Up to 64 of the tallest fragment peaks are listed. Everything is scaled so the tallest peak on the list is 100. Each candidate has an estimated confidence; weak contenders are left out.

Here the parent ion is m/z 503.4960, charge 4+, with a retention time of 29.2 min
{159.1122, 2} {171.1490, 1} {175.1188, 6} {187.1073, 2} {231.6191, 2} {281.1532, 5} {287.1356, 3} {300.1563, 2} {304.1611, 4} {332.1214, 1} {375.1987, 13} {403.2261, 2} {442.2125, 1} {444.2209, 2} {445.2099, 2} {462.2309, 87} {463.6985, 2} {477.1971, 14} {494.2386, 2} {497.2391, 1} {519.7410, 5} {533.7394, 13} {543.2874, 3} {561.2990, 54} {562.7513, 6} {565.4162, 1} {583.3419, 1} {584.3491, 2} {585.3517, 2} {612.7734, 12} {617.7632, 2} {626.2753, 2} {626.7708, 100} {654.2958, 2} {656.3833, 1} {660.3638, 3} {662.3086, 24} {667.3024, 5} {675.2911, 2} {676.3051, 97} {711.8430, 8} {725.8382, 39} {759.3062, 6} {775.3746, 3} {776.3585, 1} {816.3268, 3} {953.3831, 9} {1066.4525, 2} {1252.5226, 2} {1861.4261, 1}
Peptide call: GWRDEDGHLGEVVVSAER [0.99]
Elemental formula: C85H131N27O30
Calculated mass: 2009.9555 Da
Precursor mass error: -0.3 ppm
Share of listed intensity explained: 85%
Bonds covered: 11 of 17
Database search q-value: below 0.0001
From protein: Hypoxanthine phosphoribosyltransferase (hpt, A0A0D8FUN1)
Protein's organism: Ferrimicrobium acidiphilum
Measured neutral mass: 2009.955 Da
Order taken from the database: G1-D6, G10-E11
Fragment matches:
175.1188 → y1
304.1611 → y2
375.1987 → y3
462.2309 → y4
231.6191 → y4^2
561.2990 → y5
281.1532 → y5^2
660.3638 → y6
759.3062 → b6
816.3268 → b7
953.3831 → b8
477.1971 → b8^2
533.7394 → b9^2
626.7708 → b11^2
676.3051 → b12^2
725.8382 → b13^2
775.3746 → b14^2
287.1356 → y2-NH3
444.2209 → y4-H2O
543.2874 → y5-H2O
617.7632 → b11-H2O^2
667.3024 → b12-H2O^2
159.1122 → int. VS-CO
187.1073 → int. VS
300.1563 → int. LGE

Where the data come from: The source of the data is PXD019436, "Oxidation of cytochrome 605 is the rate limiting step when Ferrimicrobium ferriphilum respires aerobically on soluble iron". Derived from Ferrimicrobium acidiphilum DSM 19497. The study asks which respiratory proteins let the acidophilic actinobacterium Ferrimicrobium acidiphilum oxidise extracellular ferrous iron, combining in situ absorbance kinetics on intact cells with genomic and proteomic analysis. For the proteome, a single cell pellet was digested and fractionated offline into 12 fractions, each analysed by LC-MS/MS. Recorded for this sample: strain: DSM 19497; material: cells. The proteins were cleaved with trypsin. For these measurements the instrument was Orbitrap Fusion and fragmentation was done by HCD.